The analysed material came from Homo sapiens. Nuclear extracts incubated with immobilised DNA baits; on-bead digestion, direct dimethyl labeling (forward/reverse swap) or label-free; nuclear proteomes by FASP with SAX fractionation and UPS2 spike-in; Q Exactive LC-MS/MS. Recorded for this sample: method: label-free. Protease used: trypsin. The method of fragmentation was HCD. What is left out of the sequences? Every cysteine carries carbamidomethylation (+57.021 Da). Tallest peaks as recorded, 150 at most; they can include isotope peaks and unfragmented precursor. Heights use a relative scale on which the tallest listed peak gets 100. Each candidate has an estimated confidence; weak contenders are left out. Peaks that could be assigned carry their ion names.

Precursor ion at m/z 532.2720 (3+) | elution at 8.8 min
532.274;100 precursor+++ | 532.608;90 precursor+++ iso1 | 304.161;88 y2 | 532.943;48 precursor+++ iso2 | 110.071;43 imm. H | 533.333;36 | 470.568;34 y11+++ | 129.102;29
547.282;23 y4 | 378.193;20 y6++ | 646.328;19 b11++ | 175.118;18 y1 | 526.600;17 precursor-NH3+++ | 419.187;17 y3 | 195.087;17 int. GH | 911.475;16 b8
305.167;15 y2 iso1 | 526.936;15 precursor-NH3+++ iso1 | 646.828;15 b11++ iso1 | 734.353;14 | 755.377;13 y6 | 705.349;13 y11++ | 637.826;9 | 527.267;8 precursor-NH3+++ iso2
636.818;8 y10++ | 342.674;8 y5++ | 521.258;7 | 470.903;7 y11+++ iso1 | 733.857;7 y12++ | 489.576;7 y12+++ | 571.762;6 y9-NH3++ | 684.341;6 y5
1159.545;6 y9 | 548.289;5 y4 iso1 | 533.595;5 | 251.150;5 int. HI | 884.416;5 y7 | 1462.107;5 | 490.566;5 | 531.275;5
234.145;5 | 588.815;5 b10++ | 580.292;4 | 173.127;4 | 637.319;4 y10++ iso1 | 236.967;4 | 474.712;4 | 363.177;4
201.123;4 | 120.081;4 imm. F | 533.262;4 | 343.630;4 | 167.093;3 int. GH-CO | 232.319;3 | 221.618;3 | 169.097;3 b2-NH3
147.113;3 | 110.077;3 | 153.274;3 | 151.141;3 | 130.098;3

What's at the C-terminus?
Arginine [R].

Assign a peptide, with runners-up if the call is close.
KGHIQFEAHKDER
Confidence: 99%